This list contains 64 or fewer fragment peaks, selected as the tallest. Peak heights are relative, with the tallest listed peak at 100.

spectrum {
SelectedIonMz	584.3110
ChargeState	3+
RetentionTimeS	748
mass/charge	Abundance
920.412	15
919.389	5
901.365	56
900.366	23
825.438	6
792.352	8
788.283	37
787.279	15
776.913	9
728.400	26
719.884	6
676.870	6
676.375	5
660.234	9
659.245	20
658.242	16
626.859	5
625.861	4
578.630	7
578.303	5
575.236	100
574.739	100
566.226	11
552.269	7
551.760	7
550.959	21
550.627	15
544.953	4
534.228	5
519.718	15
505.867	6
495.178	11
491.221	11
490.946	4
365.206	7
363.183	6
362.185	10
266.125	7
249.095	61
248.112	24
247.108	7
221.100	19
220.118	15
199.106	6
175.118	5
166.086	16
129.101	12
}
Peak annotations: 175.118 (y1 +R), 728.400 (y6), 625.861 (y11++), 676.375 (y12++ +T), 719.884 (y13++ +S), 776.913 (y14++ +N), 825.438 (y15++ +P), 550.627 (y15+++), 199.106 (b2 +TP), 552.269 (b11-NH3++), 578.303 (prec-H2O+++), 578.630 (prec-NH3+++), 550.959 (y15+++ M+1)
Sequence: TPNSTHVASKPQLNTR (90%)
Elemental formula: C73H123N25O25
Calculated mass: 1749.9122 Da
Precursor error: -0.6 ppm
Matched intensity: 15%
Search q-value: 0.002
Source protein: Remorin_C domain-containing protein (hpo-32, P91017)
Protein's organism: Caenorhabditis elegans
Observed mass: 1749.911 Da

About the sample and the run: Sample: Caenorhabditis elegans. Embryo extracts incubated with GFP-Trap beads, washed, boiled in SDS buffer, SDS-PAGE and in-gel digestion; nanoLC (C18, 73-min gradient) on Orbitrap Exploris 480 with FAIMS Pro (CV -45/-65), DDA, label-free quantification. Proteolysis was carried out with trypsin. These are HCD spectra acquired on Orbitrap Exploris 480.